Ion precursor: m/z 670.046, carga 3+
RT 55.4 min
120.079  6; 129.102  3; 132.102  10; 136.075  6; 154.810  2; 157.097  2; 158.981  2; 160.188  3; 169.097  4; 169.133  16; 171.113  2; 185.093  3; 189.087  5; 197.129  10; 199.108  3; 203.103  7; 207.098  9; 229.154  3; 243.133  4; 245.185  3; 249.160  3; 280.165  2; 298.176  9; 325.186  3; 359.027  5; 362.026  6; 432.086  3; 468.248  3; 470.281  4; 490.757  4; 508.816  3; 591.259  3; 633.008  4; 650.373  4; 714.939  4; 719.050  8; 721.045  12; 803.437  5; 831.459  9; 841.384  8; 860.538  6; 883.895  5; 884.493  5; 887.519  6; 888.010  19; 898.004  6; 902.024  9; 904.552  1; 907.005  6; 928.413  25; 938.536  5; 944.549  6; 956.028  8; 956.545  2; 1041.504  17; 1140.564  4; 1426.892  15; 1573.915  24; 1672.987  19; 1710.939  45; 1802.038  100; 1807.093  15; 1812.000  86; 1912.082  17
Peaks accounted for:
- 207.098: y2
- 490.757: y8^2
- 1710.939: y15
- 1812.000: y16
- 956.028: y17^2
- 197.129: b2
- 298.176: b3
- 860.538: b8
- 1573.915: b14
- 1672.987: b15
- 1802.038: b16
- 189.087: y2-H2O
- 898.004: y16-NH3^2
- 280.165: b3-H2O
- 1426.892: b13-H2O
- 169.133: a2
- 169.097: internal AP
- 171.113: internal VA
- 199.108: internal TP
- 243.133: internal LE
- 120.079: imm. F
Suggested sequence: PVTPPRLVAPRFLEVETS
How sure: 0.90
Mods: none
Theoretical neutral mass: 2007.1153 Da
Bonds covered: 8 of 17
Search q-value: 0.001
Protein's organism: Homo sapiens
Measured neutral mass: 2007.116 Da
Residues whose order the peaks leave open: P4-V8, A9-P10, R11-E14, T17-S18

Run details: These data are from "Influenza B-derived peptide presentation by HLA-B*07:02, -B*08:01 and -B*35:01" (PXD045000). Sample from Homo sapiens. Sample details: strain: C1R.B*07:02; material: B-lymphoblastoid cells; genotype: transfected with HLA-B*07:02; treatment: uninfected; extract: HLA class I peptides immunopurified with W6/32 antibody; fraction: pool 7. Proteolytic digestion was not part of the sample preparation. Acquisition instrument: Q Exactive.